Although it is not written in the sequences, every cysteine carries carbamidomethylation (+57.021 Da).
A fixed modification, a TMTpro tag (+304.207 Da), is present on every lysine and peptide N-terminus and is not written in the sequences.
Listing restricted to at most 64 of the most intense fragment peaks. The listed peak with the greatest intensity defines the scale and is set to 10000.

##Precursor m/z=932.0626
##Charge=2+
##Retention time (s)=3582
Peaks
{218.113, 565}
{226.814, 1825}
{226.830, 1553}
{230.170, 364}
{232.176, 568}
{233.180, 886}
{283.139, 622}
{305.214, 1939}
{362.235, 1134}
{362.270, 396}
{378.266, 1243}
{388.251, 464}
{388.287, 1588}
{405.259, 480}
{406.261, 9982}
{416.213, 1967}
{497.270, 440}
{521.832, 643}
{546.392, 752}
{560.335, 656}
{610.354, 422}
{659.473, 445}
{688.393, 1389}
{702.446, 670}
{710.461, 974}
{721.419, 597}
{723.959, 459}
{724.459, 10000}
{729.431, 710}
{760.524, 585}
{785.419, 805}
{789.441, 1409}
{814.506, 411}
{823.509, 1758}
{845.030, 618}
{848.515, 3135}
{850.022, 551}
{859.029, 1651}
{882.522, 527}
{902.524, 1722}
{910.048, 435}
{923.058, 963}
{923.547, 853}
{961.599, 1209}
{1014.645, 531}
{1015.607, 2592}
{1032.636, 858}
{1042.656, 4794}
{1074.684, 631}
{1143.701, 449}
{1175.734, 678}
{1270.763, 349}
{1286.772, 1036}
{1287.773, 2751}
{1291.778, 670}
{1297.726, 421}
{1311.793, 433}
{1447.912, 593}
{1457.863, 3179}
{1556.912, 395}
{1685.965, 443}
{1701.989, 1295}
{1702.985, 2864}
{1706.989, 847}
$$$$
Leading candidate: TPGQTLLKPTAQ
Reliability: 0.99
Runners-up: none
Monoisotopic mass: 1862.1122 Da
Error: -0.9 ppm
Share of listed intensity explained: 64%
Order not shown by the fragments: P2-G3, P9-T10
Matched peaks: y2 = 218.113; internal PGQ = 283.139; intact tag = 305.214; a1 = 378.266; b1 = 406.261; y4 = 416.213; internal PGQTL = 497.270; internal LK = 546.392; b3 = 560.335; internal PGQTLL = 610.354; internal LLK = 659.473; b4 = 688.393; internal KPTA = 702.446; b8(2+) = 724.459; y11(2+) = 729.431; internal TLLK = 760.524; b5 = 789.441; b10-H2O(2+) = 814.506; b10(2+) = 823.509; y5 = 848.515; b11-H2O(2+) = 850.022; b11(2+) = 859.029; b6 = 902.524; parent-H2O(2+) = 923.058; parent-NH3(2+) = 923.547; y6 = 961.599; b7 = 1015.607; y7 = 1074.684; y8 = 1175.734; y9-NH3 = 1286.772; b8 = 1447.912; y11 = 1457.863

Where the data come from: Enzyme: trypsin. The data come from Orbitrap Fusion Lumos.